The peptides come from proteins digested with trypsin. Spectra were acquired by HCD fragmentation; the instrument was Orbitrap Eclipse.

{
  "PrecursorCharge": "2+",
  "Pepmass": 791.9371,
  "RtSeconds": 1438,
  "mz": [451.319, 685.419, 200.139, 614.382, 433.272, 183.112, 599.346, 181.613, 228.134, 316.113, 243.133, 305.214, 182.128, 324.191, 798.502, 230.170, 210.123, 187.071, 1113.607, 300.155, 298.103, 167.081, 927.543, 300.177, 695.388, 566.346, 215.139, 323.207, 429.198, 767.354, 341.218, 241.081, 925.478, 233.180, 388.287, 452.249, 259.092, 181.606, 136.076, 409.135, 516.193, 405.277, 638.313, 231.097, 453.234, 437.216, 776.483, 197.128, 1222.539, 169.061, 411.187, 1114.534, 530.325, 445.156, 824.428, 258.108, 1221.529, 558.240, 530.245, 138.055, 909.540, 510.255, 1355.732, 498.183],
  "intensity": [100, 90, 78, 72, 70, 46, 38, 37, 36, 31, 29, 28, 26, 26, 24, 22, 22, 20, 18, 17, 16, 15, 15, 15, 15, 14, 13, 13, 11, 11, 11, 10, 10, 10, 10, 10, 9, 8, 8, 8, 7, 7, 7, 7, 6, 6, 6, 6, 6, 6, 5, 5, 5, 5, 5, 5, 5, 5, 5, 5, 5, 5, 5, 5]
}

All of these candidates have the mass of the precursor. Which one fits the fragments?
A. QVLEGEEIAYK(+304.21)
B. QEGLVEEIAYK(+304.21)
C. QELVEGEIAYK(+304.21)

QVLEGEEIAYK(+304.21), listed as A. Matching b and y ions: 9 for A, 6 for B and 7 for C.

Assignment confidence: 99%
Fragment matches:
ion	m/z
imm Y	136.076
internal EG-H2O	169.061
internal EG	187.071
a(2)	200.139
b(2)-H2O	210.123
internal LE-CO	215.139
b(2)	228.134
internal EE-CO	231.097
internal EE-H2O	241.081
internal LE	243.133
internal EE	259.092
internal EGE-H2O	298.103
internal LEG	300.155
intact tag	305.214
internal EGE	316.113
b(3)-H2O	323.207
b(3)-NH3	324.191
b(3)	341.218
internal LEGE	429.198
internal EGEE	445.156
y(1)	451.319
b(4)-H2O	452.249
b(4)-NH3	453.234
b(5)-NH3	510.255
y(2)	614.382
b(6)-H2O	638.313
y(3)	685.419
b(7)-H2O	767.354
y(4)	798.502
y(5)-H2O	909.540
y(5)	927.543
y(7)	1113.607
b(10)-H2O	1114.534
y(9)	1355.732